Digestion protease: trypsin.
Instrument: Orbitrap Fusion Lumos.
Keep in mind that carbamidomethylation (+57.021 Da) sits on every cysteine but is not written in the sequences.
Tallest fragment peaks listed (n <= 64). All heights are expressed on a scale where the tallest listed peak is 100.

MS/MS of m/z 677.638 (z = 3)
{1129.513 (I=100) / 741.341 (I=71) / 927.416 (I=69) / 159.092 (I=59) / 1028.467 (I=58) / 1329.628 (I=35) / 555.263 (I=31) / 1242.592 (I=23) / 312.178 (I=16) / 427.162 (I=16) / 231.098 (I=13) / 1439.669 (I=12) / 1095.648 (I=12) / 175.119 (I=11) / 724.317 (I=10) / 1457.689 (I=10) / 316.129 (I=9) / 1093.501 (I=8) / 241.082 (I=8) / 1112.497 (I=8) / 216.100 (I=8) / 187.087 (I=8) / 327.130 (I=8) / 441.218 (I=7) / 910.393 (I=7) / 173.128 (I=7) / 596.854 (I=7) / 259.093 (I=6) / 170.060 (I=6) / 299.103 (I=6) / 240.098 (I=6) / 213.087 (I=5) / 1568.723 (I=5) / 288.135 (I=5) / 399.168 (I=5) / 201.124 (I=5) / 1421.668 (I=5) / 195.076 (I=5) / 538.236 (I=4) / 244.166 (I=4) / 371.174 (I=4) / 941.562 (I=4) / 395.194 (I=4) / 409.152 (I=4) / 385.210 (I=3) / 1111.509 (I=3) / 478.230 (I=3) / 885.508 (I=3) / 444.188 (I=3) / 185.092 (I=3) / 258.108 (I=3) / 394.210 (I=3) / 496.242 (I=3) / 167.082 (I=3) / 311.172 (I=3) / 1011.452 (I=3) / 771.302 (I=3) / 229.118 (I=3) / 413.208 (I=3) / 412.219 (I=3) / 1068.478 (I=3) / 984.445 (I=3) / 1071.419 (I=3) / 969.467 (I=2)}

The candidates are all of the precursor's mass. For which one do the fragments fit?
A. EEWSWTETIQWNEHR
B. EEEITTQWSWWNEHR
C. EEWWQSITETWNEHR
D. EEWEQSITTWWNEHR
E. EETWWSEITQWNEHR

Candidate D: EEWEQSITTWWNEHR.

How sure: 99%
Annotated peaks:
immonium W: 159.092
internal SI-CO: 173.128
y_1: 175.119
internal SI: 201.124
internal QS: 216.100
a_2: 231.098
internal EQ-H2O: 240.098
b_2-H2O: 241.082
internal EQ: 258.108
b_2: 259.093
internal TW: 288.135
y_2: 312.178
internal EW: 316.129
y_5^2+: 371.174
b_3-H2O: 427.162
y_3: 441.218
internal WEQ: 444.188
y_4-NH3: 538.236
y_4: 555.263
y_5-NH3: 724.317
y_5: 741.341
y_6-NH3: 910.393
y_6: 927.416
y_7: 1028.467
y_8-H2O: 1111.509
y_8-NH3: 1112.497
y_8: 1129.513
y_9: 1242.592
y_10: 1329.628
y_11-H2O: 1439.669
y_11: 1457.689
y_12-H2O: 1568.723